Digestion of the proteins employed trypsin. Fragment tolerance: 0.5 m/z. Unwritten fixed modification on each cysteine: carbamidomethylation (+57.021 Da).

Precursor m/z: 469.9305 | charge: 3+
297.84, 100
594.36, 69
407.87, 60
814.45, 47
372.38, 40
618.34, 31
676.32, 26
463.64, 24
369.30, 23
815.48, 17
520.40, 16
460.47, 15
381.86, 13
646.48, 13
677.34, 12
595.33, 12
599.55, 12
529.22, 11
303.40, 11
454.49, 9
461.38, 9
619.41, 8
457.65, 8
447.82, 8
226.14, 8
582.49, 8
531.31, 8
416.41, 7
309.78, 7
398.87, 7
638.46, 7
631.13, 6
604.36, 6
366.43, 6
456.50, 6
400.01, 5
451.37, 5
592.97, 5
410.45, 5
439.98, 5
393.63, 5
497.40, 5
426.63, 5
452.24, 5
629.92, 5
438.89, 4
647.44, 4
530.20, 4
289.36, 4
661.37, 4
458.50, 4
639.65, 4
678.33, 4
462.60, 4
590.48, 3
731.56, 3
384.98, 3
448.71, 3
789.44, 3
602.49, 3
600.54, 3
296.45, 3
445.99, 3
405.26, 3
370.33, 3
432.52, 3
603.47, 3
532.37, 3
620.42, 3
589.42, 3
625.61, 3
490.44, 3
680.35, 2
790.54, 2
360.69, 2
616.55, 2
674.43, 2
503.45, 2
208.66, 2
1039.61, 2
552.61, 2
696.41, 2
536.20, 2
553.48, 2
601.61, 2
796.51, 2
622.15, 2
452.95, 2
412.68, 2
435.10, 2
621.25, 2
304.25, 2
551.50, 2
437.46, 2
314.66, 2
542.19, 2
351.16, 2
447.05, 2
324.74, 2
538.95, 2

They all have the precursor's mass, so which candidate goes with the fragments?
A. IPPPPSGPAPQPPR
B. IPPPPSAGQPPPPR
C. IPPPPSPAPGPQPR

Answer: A

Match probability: 99%
Ion assignments:
m/z 297.84: y5^2
m/z 369.30: y3
m/z 370.33: y3+i
m/z 372.38: b8^2
m/z 381.86: y7^2
m/z 405.26: b4
m/z 407.87: b9^2
m/z 497.40: y4
m/z 520.40: b11^2
m/z 589.42: b6
m/z 594.36: y5
m/z 595.33: y5+i
m/z 599.55: y12^2
m/z 646.48: b7
m/z 814.45: b9
m/z 815.48: b9+i
m/z 1039.61: b11